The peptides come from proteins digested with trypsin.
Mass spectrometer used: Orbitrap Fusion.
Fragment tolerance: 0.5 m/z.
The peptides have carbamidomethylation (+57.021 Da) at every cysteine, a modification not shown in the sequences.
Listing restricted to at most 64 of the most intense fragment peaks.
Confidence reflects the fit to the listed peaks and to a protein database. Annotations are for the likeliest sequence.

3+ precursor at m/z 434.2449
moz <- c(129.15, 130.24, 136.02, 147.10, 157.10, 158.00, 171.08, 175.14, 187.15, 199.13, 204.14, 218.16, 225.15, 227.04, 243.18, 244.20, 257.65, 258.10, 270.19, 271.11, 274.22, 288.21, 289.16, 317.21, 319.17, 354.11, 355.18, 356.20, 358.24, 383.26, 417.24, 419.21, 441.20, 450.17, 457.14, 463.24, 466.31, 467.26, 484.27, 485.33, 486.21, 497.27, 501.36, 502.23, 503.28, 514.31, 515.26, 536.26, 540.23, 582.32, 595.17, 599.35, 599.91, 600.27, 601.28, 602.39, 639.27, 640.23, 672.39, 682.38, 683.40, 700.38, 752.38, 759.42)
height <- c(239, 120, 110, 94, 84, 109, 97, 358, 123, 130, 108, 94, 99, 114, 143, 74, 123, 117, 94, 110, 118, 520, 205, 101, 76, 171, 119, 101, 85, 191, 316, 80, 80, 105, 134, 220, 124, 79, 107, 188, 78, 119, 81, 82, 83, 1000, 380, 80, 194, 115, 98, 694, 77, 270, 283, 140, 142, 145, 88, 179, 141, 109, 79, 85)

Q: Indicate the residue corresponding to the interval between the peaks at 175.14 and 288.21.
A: Gap of 113.07 observed, consistent with residue mass 113.08 for leucine or isoleucine (L/I).

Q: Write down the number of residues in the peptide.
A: 11 amino acid residues.

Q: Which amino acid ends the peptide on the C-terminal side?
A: Arginine, symbol R.

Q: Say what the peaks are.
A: y1 (175.14), y2 (288.21), y3 (417.24), y4 (514.31), y5 (601.28), b2 (270.19), b3 (383.26), b4 (484.27), b5 (599.35), b6 (700.38), y1-H2O (157.10), y4-NH3 (497.27), b4-H2O (466.31), b6-H2O (682.38), a1 (129.15), y4+i (515.26), y5+i (602.39)

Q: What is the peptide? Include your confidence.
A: RLLTDTSPELR - secure, 99%

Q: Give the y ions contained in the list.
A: y1, y2, y3, y4 and y5.

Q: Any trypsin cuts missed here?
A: 1 found, after R1.

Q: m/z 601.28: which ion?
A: The signal at m/z 601.28 corresponds to y5, namely the last 5 residues (SPELR), charge 1+.

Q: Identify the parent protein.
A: ABC-1 (Tery_3296, Q10ZC0), residues 484 to 494.